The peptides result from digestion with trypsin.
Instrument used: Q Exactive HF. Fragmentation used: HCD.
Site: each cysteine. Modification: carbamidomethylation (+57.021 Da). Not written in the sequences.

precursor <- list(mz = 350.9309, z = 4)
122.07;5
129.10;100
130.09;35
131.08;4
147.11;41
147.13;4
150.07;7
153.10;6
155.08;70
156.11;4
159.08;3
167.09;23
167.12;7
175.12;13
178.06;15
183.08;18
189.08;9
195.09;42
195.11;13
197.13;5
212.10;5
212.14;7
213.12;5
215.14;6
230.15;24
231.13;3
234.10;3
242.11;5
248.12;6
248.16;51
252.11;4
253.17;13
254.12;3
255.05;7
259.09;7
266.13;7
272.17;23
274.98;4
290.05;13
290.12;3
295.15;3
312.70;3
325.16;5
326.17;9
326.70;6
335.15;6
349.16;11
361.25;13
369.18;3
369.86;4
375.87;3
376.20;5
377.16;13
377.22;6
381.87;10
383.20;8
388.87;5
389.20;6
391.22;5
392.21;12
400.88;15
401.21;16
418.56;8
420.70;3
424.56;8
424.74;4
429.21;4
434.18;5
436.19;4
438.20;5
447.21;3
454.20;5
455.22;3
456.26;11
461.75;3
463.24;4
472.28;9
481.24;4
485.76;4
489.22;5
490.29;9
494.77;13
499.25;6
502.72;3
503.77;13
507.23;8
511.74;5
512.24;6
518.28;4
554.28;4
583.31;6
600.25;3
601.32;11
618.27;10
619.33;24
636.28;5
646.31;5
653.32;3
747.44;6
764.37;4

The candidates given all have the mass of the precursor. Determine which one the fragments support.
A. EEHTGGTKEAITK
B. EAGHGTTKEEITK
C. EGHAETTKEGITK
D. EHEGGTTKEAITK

B. The counts of b and y ions that match are 6 for A, 10 for B, 5 for C and 5 for D.

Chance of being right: 99%
Ion assignments: y_1-H2O at 129.10; y_1-NH3 at 130.09; y_1 at 147.11; b_2-H2O at 183.08; b_4-H2O++ at 189.08; y_2-H2O at 230.15; y_2-NH3 at 231.13; y_2 at 248.16; int. GHG at 252.11; int. AGH at 266.13; y_3 at 361.25; b_4-H2O at 377.16; y_10+++ at 381.87; y_11+++ at 400.88; y_11+++ 13C at 401.21; y_12+++ at 424.56; y_7++ at 424.74; b_5-H2O at 434.18; b_9-H2O++ at 447.21; y_4-H2O at 472.28; y_4 at 490.29; y_9-H2O++ at 494.77; y_9++ at 503.77; b_10-H2O++ at 511.74; b_10-H2O++ 13C at 512.24; y_5-H2O at 601.32; y_5 at 619.33; b_7-H2O at 636.28; b_8-H2O at 764.37